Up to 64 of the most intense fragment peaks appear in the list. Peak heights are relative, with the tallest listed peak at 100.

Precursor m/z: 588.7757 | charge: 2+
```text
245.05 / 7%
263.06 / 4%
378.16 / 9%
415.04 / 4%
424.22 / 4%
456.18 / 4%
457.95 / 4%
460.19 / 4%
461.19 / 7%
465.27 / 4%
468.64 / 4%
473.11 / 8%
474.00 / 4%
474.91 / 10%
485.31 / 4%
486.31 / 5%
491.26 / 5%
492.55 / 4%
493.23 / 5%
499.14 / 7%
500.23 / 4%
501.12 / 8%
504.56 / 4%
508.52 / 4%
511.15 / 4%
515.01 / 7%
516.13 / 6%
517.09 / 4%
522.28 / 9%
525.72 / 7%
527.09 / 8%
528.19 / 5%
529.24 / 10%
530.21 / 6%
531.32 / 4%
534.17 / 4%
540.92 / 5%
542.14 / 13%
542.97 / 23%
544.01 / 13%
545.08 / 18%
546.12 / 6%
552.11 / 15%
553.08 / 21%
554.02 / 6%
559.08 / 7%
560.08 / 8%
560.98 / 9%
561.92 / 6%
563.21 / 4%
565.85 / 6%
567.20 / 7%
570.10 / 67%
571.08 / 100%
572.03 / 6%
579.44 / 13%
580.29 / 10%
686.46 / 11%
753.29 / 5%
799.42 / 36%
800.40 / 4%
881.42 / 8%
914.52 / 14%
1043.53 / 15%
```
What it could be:
1. (pyro)-QAIKDFLDED	0.99
Elemental formula: C52H77N11O20; Theoretical neutral mass: 1175.5346 Da; Error: +1.9 ppm; Explained intensity: 20%; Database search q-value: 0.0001; Protein: Regulatory protein MsrR (msrR, Q931S1); Species: Staphylococcus aureus; Observed mass: 1175.537 Da; Residues whose order the peaks leave open: Q1-I3, D5-F6
Matched peaks: 245.05 y2-H2O, 263.06 y2, 378.16 y3, 424.22 b4, 491.26 y4, 522.28 b5-NH3 or b9 2+, 686.46 b6, 753.29 y6, 799.42 b7, 800.40 b7 isotope, 881.42 y7, 914.52 b8, 1043.53 b9

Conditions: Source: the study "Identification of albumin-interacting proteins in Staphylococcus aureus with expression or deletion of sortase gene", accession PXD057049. The sample under study is from Staphylococcus aureus. The sample: genotype: wild type; treatment: albumin bait; extract: albumin pull-down. Protease for the digest: trypsin. The fragmentation method was CID, and the measurements were made on LTQ Orbitrap Elite. Fragment tolerance: 0.5 m/z.